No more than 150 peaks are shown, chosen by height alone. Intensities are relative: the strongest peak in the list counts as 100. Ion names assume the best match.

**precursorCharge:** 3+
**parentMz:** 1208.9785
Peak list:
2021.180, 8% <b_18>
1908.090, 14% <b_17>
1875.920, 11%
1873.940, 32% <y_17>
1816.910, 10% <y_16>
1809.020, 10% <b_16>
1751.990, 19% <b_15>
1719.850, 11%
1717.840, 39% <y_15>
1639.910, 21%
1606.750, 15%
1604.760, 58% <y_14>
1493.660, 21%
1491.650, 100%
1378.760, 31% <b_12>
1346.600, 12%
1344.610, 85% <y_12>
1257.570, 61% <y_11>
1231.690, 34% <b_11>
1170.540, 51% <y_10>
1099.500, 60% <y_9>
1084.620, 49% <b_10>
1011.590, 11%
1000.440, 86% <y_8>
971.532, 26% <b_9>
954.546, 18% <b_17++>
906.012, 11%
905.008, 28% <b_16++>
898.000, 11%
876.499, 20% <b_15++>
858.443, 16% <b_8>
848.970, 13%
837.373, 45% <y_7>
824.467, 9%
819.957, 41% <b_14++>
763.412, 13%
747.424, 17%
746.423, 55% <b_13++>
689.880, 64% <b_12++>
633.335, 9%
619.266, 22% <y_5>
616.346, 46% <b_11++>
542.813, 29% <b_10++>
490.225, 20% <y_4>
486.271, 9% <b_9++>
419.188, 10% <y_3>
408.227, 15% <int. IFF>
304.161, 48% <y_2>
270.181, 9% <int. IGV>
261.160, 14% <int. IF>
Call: ASMRELGLLIFFLFIGVILFSSAVYFAEADER, probability 0.99
Formula: C173H262N38O45S
Precursor mass error: +1.0 ppm
Backbone bonds with an ion: 21 of 31
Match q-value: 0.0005
Protein match: Potassium voltage-gated channel subfamily A member 2 (Kcna2, P63141)
Precursor neutral mass: 3623.914 Da
Residues the ladder does not order: A1-L8, L19-F20, F26-A27, E31-R32

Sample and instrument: The sample is from Mus musculus. Sample conditions: material: brain. Enzymatic digestion was performed using trypsin. Instrument: Q Exactive.